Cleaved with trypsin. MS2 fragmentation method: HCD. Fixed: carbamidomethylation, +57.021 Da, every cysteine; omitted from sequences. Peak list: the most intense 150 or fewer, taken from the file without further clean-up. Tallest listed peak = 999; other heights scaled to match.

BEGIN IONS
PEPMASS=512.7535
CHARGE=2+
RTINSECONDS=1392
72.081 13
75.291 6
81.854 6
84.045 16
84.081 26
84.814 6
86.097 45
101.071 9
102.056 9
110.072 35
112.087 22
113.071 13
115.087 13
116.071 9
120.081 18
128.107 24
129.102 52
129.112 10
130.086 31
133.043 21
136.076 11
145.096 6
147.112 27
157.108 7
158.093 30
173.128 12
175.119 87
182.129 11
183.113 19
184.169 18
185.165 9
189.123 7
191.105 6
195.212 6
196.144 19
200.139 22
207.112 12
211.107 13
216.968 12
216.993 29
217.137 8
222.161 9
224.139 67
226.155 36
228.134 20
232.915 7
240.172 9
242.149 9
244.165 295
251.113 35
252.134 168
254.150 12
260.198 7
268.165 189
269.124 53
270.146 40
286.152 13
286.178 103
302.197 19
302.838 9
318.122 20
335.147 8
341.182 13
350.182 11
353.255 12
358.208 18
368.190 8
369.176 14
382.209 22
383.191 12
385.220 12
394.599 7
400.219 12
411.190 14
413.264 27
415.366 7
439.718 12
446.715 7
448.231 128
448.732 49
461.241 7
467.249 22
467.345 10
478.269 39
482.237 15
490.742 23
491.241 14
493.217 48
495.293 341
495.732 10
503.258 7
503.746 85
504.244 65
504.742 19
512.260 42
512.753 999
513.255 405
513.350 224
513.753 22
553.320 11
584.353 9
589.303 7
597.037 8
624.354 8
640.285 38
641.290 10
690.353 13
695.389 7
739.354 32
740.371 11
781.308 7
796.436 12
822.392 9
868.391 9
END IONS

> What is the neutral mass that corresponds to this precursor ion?
Take the m/z, subtract 1.00728, multiply what remains by 2, and you get 1023.492 Da.

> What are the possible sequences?
ERVFGTCR (99%)

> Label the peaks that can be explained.
512.753 (parent²⁺) | 513.255 (parent²⁺ isotope) | 448.231 (y7²⁺) | 175.119 (y1) | 503.746 (parent-H2O²⁺) | 504.244 (parent-H2O²⁺ isotope) | 269.124 (b2-NH3) | 448.732 (y7²⁺ isotope) | 493.217 (y4) | 640.285 (y5) | 739.354 (y6) | 158.093 (y1-NH3) | 112.087 (imm R-NH3) | 513.753 (parent²⁺ 2nd isotope) | 133.043 (imm C(cam)) | 318.122 (y2-NH3) | 504.742 (parent-H2O²⁺ 2nd isotope) | 120.081 (imm F) | 84.045 (imm E-H2O) | 72.081 (imm V) | 690.353 (b6) | 286.152 (b2) | 439.718 (y7-NH3²⁺) | 385.220 (b3) | 641.290 (y5 isotope) | 129.112 (imm R) | 102.056 (a1) | 368.190 (b3-NH3) | 335.147 (y2) | 589.303 (b5) | 157.108 (y1-H2O)

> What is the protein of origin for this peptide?
Alpha-defensin 5 (Defa5, P28312), residues 75 to 82 (not unique: other genes encoding it, 3).

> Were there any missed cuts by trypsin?
1 in total, after R2.

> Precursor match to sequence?
The error is +0.4 ppm relative to the theoretical m/z of 512.7533.